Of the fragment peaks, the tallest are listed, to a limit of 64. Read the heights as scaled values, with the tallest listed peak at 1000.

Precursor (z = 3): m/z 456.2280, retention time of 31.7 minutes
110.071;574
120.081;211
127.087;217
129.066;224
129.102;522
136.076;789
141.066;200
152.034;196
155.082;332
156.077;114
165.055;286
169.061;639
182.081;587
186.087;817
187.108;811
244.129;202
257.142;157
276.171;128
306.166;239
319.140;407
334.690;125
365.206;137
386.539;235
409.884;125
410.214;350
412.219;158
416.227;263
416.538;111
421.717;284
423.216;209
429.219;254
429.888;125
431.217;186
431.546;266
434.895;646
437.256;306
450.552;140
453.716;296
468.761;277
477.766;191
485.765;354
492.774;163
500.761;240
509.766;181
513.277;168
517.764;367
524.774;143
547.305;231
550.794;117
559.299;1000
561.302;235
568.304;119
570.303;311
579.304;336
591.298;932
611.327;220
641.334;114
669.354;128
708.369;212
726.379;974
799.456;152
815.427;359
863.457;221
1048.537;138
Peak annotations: 182.081 is y1, 319.140 is y2, 453.716 is y7++, 517.764 is y8++, 591.298 is y9++, 186.087 is b2, 1048.537 is b9, 524.774 is b9++, 421.717 is y7-CH4SO++, 485.765 is y8-CH4SO++, 559.299 is y9-CH4SO++, 169.061 is b2-NH3, 434.895 is precursor-CH4SO+++, 450.552 is precursor-NH3+++, 110.071 is H immonium, 120.081 is F immonium, 136.076 is Y immonium
Proposed sequence: GQFKGRNIM(ox)HY
Confidence: 0.99
Could also be: none
Monoisotopic mass: 1365.6612 Da
Share of listed intensity explained: 42%
Backbone bonds with an ion: 5 of 10
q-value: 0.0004
Protein's organism: Homo sapiens
Precursor neutral mass: 1365.662 Da
Stretches of unproven order: G1-Q2, G5-M9

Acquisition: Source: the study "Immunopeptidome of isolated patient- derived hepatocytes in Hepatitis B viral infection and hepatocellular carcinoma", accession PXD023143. The specimen is from Homo sapiens. Recorded for this sample: extract: HLA-I bound peptides (immunoprecipitation). Take into account that no protease digestion was applied to these peptides. The peptide ions were fragmented by HCD; the mass spectrometer was Orbitrap Fusion Lumos.